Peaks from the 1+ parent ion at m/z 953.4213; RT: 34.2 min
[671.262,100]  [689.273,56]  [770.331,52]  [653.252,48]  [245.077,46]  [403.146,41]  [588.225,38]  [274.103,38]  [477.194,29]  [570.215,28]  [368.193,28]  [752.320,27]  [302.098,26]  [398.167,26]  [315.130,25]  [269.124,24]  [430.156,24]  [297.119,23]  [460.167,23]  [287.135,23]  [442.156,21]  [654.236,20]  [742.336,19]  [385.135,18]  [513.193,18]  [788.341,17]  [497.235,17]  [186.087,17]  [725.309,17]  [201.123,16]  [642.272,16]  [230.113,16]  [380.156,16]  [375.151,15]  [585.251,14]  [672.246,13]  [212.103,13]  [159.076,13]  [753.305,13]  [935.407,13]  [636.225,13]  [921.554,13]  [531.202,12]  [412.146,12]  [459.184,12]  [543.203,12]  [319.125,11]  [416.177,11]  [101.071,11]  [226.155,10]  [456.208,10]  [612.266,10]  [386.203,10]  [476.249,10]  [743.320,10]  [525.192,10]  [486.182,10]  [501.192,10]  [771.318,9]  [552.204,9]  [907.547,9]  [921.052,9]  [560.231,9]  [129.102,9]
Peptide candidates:
1. SADEGQTVF	99%
Monoisotopic mass: 952.4138 Da
Error: +0.2 ppm
Intensity explained: 53%
Cleavages seen: 7 of 8
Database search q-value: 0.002
Protein: DNA-directed RNA polymerase I subunit RPA12 (POLR1H, Q9P1U0)
Protein's organism: Homo sapiens
Order not shown by the fragments: S1-A2
Peak annotations: [(159.076, "b2"), (274.103, "b3"), (403.146, "b4"), (460.167, "b5"), (588.225, "b6"), (689.273, "b7"), (788.341, "b8"), (476.249, "y4-H2O"), (385.135, "b4-H2O"), (442.156, "b5-H2O"), (570.215, "b6-H2O"), (671.262, "b7-H2O"), (672.246, "b7-NH3"), (770.331, "b8-H2O"), (771.318, "b8-NH3"), (375.151, "a4"), (560.231, "a6"), (935.407, "parent-H2O"), (269.124, "internal GQT-H2O"), (287.135, "internal GQT"), (297.119, "internal EGQ-H2O"), (302.098, "internal DEG"), (315.130, "internal EGQ"), (386.203, "internal GQTV"), (416.177, "internal EGQT"), (430.156, "internal DEGQ"), (101.071, "Q immonium")]

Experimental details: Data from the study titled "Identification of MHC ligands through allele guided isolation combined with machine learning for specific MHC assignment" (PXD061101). Biological source: Homo sapiens. These peptides were analyzed without prior protease digestion. Instrument: Q Exactive; fragmentation: HCD.